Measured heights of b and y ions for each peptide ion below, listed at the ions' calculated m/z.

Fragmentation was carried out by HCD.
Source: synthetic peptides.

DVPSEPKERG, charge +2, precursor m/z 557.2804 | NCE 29
215.103	3	b2
450.233	100	y8^2
499.767	5	y9^2
586.331	7	y5
802.405	2	y7
899.458	9	y8

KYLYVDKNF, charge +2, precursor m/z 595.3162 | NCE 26
166.086	36	y1
280.129	46	y2
292.166	32	b2
405.250	34	b3
408.224	36	y3
512.777	51	b8^2
523.251	28	y4
568.313	26	b4
622.320	26	y5
667.381	38	b5
782.408	46	b6
785.383	74	y6
898.467	85	y7
910.503	100	b7
1024.546	9	b8
1061.530	77	y8

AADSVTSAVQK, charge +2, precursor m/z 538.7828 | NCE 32
143.081	39	b2
147.113	7	y1
258.108	22	b3
275.171	22	y2
345.140	13	b4
374.240	15	y3
444.209	2	b5
445.277	11	y4
532.309	26	y5
633.357	100	y6
732.425	24	y7
819.457	24	y8
934.484	38	y9
1005.521	3	y10

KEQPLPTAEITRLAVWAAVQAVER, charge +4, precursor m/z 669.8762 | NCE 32
175.119	15	y1
202.119	1	y3^2
298.674	1	b5^2
301.666	8	y5^2
304.162	9	y2
351.201	10	y6^2
386.203	10	b3
386.719	2	y7^2
403.230	26	y3
422.238	1	y8^2
455.589	1	b12^3
474.267	62	y4
483.256	3	b4
497.764	2	b9^2
515.277	2	y9^2
516.963	2	b14^3
596.340	13	b5
602.326	100	y5
612.012	4	b16^3
635.691	5	b17^3
659.370	1	b18^3
682.880	3	b12^2
701.394	44	y6
739.422	6	b13^2
758.758	1	b21^3
772.431	39	y7
774.941	27	b14^2
785.447	5	y14^2
794.441	2	b7
824.475	83	b15^2
841.989	4	y15^2
843.468	18	y8
865.478	2	b8
906.510	3	y16^2
917.515	36	b16^2
942.029	2	y17^2
953.033	32	b17^2
988.552	47	b18^2
992.552	2	y18^2
994.520	3	b9
1029.548	4	y9
1038.086	6	b19^2
1041.079	5	y19^2

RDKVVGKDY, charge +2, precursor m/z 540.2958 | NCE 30
182.081	4	y1
272.135	6	b2
297.108	10	y2
392.245	100	b7^2
400.230	7	b3
425.203	7	y3
449.759	84	b8^2
482.225	16	y4
499.299	10	b4
598.367	24	b5
655.389	15	b6
783.484	7	b7